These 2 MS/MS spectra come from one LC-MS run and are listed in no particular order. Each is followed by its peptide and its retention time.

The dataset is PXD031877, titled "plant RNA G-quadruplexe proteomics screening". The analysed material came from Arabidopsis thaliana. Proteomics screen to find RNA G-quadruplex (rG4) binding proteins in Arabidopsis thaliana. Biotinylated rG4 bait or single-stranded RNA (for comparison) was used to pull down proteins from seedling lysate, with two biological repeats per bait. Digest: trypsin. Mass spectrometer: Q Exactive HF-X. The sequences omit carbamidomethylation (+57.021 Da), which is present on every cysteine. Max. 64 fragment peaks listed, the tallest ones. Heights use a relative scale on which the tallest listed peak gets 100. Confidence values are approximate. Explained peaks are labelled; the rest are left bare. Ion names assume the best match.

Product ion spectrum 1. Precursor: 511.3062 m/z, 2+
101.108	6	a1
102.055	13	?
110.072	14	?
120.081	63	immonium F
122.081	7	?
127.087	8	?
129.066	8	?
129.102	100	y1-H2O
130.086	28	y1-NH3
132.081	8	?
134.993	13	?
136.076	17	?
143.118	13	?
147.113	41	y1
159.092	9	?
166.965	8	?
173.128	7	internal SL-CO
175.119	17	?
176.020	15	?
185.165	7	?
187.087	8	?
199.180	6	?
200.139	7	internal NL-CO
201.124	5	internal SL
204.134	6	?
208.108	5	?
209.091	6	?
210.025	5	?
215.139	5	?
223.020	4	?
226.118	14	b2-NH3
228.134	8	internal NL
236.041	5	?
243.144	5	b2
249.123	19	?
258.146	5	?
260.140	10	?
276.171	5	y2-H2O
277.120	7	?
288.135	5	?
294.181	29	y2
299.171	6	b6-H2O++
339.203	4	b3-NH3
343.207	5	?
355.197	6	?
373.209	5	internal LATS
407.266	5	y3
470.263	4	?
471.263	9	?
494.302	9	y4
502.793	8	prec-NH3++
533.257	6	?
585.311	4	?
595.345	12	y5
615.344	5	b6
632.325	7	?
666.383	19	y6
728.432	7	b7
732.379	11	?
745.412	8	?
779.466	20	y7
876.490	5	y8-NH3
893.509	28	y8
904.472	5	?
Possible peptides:
- KNLATSLFK 99%
RT: 33.5 min

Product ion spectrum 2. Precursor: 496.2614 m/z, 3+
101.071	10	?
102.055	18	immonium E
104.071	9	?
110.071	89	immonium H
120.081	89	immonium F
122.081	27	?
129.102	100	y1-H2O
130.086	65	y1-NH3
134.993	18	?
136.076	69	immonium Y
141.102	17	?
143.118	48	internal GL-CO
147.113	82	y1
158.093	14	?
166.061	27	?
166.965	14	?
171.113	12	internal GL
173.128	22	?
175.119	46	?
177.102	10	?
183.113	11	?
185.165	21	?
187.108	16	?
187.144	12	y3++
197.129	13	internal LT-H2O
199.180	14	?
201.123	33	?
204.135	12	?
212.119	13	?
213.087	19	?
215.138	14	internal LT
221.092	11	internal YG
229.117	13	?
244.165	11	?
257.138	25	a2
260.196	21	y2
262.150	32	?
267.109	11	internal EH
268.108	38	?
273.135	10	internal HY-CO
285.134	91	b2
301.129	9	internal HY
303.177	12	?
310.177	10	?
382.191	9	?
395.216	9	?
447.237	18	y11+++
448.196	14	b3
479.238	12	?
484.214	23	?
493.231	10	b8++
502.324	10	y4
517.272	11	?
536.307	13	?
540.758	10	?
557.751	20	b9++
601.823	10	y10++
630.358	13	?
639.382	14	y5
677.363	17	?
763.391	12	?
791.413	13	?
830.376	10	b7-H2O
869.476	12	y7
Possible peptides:
- FHYGLTEHQ[Deamidated]LLK 99%
RT: 34.5 min